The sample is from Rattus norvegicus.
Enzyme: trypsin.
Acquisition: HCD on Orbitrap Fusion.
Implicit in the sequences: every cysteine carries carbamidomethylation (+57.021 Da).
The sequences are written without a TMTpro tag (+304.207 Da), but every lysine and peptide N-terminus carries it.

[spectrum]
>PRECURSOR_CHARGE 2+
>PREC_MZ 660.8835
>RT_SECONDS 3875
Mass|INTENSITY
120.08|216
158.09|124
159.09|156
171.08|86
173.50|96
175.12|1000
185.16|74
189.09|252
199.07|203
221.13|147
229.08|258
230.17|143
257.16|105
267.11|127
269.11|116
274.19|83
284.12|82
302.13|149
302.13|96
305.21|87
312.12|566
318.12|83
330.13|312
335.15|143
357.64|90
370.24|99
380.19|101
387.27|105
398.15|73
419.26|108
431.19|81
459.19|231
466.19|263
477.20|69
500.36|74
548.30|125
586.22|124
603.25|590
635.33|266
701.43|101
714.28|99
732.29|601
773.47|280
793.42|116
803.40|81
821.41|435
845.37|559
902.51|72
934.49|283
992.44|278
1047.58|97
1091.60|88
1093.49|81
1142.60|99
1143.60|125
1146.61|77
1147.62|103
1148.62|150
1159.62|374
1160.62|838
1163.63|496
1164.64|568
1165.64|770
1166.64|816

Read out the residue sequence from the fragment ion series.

The precursor sits at m/z 660.8835 with charge 2+, so the neutral mass is 1319.752 Da.

y-ion ladder, read starting at the C-terminus, from H2O plus a proton (19.018):
y1 175.12: +156.10 = R
y2 274.19: +99.07 = V
y3 387.27: +113.08 = L/I
y4 500.36: +113.09 = L/I
y6 773.47: +273.11 = a gap (could be C(+57.02) + L/I, or S + W, in either order)
y7 902.51: +129.04 = E
Step from the final y ion to the whole peptide (MH+): 418.25 = N with the terminal +304.21

b ladder from the N-terminus, baseline proton = 1.007:
b1 419.26: +418.25 = N with the terminal +304.21
b2 548.30: +129.04 = E
b3 635.33: +87.03 = S
b4 821.41: +186.08 = W
b5 934.49: +113.08 = L/I
b6 1047.58: +113.09 = L/I
From the last b ion to the whole peptide (MH+, less water): 255.17 = a gap (could be R + V, in either order)

The peptide in the match is NESWILVR, at 1319.752 Da by calculation. Note that the steps do not separate L from I.

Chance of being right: 0.99
Peak labels:
158.09: y1-17
159.09: imm(W)
175.12: y1
257.16: y2-17
274.19: y2
305.21: tag ion
370.24: y3-17
387.27: y3
419.26: b1
500.36: y4
548.30: b2
635.33: b3
773.47: y6
793.42: a4
803.40: b4-18
821.41: b4
902.51: y7
934.49: b5
1047.58: b6